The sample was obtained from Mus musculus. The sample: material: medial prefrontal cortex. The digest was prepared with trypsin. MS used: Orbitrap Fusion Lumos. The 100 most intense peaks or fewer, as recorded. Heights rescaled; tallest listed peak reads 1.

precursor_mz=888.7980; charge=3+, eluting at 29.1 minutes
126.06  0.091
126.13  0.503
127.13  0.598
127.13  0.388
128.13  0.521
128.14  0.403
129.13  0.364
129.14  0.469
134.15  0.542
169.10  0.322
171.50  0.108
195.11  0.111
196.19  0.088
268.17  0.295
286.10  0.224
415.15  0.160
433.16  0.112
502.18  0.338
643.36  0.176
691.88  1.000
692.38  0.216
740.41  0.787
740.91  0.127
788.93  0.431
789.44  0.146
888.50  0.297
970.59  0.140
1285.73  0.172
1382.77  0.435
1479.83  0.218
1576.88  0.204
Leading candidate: (+42.01)-SSDTSPAVVTTPPPPSMPHK(+304.21)ER, probability 90%
Modified residues: acetylation on the N-terminus and a TMTpro tag on K20
Elemental formula: C109[13C]7H187N29[15N]2O38S
Cleavages seen: 6 of 21
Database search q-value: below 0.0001
Source protein: Gamma-adducin (Add3, Q9QYB5)
Position in protein: 2-23
Neutral mass: 2663.372 Da
Order not fixed by the main ion series: S1-T4, S5-T11, P15-M17, P18-R22
Explained peaks: 126.13 (reporter); 127.13 (reporter); 127.13 (reporter); 128.13 (reporter); 128.14 (reporter); 129.13 (reporter); 129.14 (reporter); 134.15 (reporter); 169.10 (int. PA); 195.11 (int. PP); 268.17 (int. PAV); 415.15 (b4-H2O); 433.16 (b4); 502.18 (b5-H2O); 643.36 (y8++); 691.88 (y9++); 692.38 (y9++ 13C); 740.41 (y10++); 740.91 (y10++ 13C); 788.93 (y11++); 789.44 (y11++ 13C); 970.59 (y5); 1285.73 (y8); 1382.77 (y9); 1479.83 (y10); 1576.88 (y11)